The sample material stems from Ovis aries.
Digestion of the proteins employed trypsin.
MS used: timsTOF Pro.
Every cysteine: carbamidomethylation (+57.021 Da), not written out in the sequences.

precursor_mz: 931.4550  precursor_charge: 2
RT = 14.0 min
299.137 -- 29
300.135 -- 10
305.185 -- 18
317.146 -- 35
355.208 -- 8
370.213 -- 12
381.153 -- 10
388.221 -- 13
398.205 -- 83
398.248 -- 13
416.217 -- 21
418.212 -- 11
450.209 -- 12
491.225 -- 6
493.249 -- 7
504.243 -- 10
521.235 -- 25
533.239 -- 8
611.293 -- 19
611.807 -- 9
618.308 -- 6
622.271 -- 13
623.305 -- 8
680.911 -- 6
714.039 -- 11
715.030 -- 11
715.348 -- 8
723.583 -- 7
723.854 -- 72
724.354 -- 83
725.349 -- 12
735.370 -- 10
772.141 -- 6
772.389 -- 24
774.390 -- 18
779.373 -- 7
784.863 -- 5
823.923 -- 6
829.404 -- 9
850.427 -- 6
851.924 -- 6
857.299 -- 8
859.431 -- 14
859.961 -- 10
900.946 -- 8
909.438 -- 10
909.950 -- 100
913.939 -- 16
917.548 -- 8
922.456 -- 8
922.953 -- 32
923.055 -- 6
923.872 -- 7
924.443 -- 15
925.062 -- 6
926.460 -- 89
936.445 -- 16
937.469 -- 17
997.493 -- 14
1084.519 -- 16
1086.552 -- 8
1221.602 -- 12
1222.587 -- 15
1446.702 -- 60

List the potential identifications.
1) [+43.0058]-TATVPQHSAPGPGPTDASK: 90%

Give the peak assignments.
y3 +ASK: 305.185
y6 +PTD: 618.308
y8 +PG: 772.389
y9 +G: 829.404
y10 +P: 926.460
y11 +A: 997.493
y12 +S: 1084.519
y13 +H: 1221.602
y13 2+: 611.293
y15 +PQ: 1446.702
y15 2+: 723.854
y17 2+ +TV: 823.923
y18 2+ +A: 859.431
b3 +[+43.0058]-TAT: 317.146
b4 +V: 416.217
b9: 936.445
b16 2+: 779.373
y10-NH3: 909.438
y15-NH3 2+: 715.348
y18-H2O 2+: 850.427
b3-H2O: 299.137
b4-H2O: 398.205
b6-H2O: 623.305
a4: 388.221
prec-H2O 2+: 922.456
prec-NH3 2+: 922.953
internal-PQHS: 450.209
y15 2+ isotope: 724.354

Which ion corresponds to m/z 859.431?
Peak m/z 859.431 -> y18 2+: the last 18 residues (ATVPQHSAPGPGPTDASK), charge 2+.

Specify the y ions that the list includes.
y3, y6, y8, y9, y10, y11, y12, y13, y15, y17 and y18.

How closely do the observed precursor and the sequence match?
Error -0.6 ppm vs. calculated m/z 931.4556.